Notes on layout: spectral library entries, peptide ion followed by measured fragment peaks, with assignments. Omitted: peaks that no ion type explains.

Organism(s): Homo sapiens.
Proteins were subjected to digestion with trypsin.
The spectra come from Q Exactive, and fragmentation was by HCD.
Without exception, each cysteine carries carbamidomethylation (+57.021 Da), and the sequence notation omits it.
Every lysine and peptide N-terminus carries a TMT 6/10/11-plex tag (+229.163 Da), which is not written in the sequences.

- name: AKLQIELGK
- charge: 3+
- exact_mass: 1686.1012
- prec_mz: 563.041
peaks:
peak 230.170 100 (cleaved tag)
peak 273.212 5 (a1)
peak 301.207 9 (b1)
peak 329.736 15 (b2^2)
peak 376.276 37 (y1)
peak 386.279 13 (b3^2)
peak 433.297 32 (y2)
peak 450.307 60 (b4^2)
peak 506.850 7 (b5^2)
peak 546.381 22 (y3)
peak 557.372 10 (precursor-17^3)
peak 571.370 30 (b6^2)
peak 627.912 5 (b7^2)
peak 658.466 5 (b2)
peak 675.422 25 (y4)
peak 788.509 11 (y5)
peak 899.613 7 (b4)
peak 916.568 7 (y6)
peak 1141.735 6 (b6)
$$$$
Confidence: 99%

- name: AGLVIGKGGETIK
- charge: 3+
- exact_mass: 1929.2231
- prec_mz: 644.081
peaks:
peak 230.170 100 (cleaved tag)
peak 273.212 4 (a1)
peak 301.207 12 (b1)
peak 358.229 13 (b2)
peak 376.276 52 (y1)
peak 443.319 9 (a3)
peak 471.313 26 (b3)
peak 489.360 5 (y2)
peak 549.377 4 (b7^2)
peak 570.381 23 (b4)
peak 577.888 4 (b8^2)
peak 590.407 12 (y3)
peak 595.881 4 (y7^2)
peak 624.389 13 (y8^2)
peak 680.929 3 (y9^2)
peak 683.466 12 (b5)
peak 721.443 11 (b11^2)
peak 730.466 9 (y10^2)
peak 776.470 3 (y5)
peak 815.519 9 (y12^2)
peak 833.495 16 (y6)
$$$$
Confidence: 99%

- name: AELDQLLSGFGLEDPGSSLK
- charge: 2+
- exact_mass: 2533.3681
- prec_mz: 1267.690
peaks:
peak 230.170 27 (cleaved tag)
peak 273.212 6 (a1)
peak 301.208 9 (b1)
peak 376.276 25 (y1)
peak 402.255 8 (a2)
peak 430.250 23 (b2)
peak 489.359 8 (y2)
peak 515.340 4 (a3)
peak 543.333 8 (b3)
peak 576.392 7 (y3)
peak 658.361 50 (b4)
peak 663.424 6 (y4)
peak 720.447 3 (y5)
peak 758.423 6 (a5)
peak 786.419 33 (b5)
peak 799.488 5 (y6-18)
peak 817.498 100 (y6)
peak 871.510 10 (a6)
peak 899.504 27 (b6)
peak 932.525 6 (y7)
peak 984.592 2 (a7)
peak 1012.589 15 (b7)
peak 1061.572 4 (y8)
peak 1081.606 3 (b8-18)
peak 1099.618 4 (b8)
peak 1138.630 3 (b9-18)
peak 1156.637 3 (b9)
peak 1174.654 2 (y9)
peak 1231.668 4 (y10)
peak 1259.187 2 (precursor-17^2)
peak 1275.714 2 (a10)
peak 1303.707 3 (b10)
peak 1360.726 3 (b11)
peak 1378.749 2 (y11)
peak 1435.769 2 (y12)
peak 1522.790 5 (y13)
peak 1602.865 1 (b13)
peak 1635.874 3 (y14)
peak 1717.889 7 (b14)
$$$$
Confidence: 99%